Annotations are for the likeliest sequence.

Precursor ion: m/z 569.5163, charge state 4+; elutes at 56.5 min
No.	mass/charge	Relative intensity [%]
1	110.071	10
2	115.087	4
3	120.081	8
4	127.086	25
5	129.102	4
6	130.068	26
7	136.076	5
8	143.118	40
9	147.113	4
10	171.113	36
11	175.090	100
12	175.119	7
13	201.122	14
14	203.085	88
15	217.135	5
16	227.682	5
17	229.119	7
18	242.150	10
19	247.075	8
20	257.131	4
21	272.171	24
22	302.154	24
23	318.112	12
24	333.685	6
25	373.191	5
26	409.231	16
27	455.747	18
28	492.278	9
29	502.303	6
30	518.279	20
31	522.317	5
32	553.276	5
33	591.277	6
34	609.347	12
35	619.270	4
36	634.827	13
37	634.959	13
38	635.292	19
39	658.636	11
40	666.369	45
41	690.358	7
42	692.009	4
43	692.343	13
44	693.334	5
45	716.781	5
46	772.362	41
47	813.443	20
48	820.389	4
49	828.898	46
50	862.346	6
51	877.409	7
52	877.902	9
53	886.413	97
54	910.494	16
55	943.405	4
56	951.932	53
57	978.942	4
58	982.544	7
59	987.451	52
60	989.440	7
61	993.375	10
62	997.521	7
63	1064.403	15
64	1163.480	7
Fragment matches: 175.119 [y1+] | 272.171 [y2+] | 409.231 [y3+] | 522.317 [y4+] | 609.347 [y5+] | 666.369 [y6+] | 333.685 [y6++] | 813.443 [y7+] | 910.494 [y8+] | 455.747 [y8++] | 997.521 [y9+] | 634.827 [y11++] | 692.343 [y12++] | 772.362 [y13++] | 828.898 [y14++] | 886.413 [y15++] | 591.277 [y15+++] | 951.932 [y16++] | 634.959 [y16+++] | 987.451 [y17++] | 658.636 [y17+++] | 203.085 [b2+] | 302.154 [b3+] | 373.191 [b4+] | 820.389 [y14-NH3++] | 877.409 [y15-H2O++] | 877.902 [y15-NH3++] | 978.942 [y17-NH3++] | 175.090 [a2+] | 143.118 [internal-AV-CO] | 171.113 [internal-AV] | 201.122 [internal-SI] | 229.119 [internal-DL] | 242.150 [internal-AVA] | 247.075 [internal-MD] | 318.112 [internal-AMD] | 110.071 [imm(H)] | 120.081 [imm(F)] | 635.292 [y16+++ iso1]
Best candidate: MAVAMDLC[Carbamidomethyl]DRDSPFGSIHPR
Confidence: very high
Elemental formula: C95H151N29O30S3; Intensity explained: 82%; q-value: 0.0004; Protein match: Sialate O-acetylesterase (SIAE, Q9HAT2); Protein positions: 360-379; Precursor neutral mass: 2274.036 Da; Cleavage: one end was not made by the enzyme

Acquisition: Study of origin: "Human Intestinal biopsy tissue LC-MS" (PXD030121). The material is from Homo sapiens. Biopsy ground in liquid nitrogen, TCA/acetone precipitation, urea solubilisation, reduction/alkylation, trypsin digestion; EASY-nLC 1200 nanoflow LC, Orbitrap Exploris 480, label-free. The sample: material: colon biopsy tissue; clinical group: severe ulcerative colitis; treatment: none (no infliximab history). Proteins were subjected to digestion with trypsin. Acquired on Orbitrap Exploris 480 with HCD.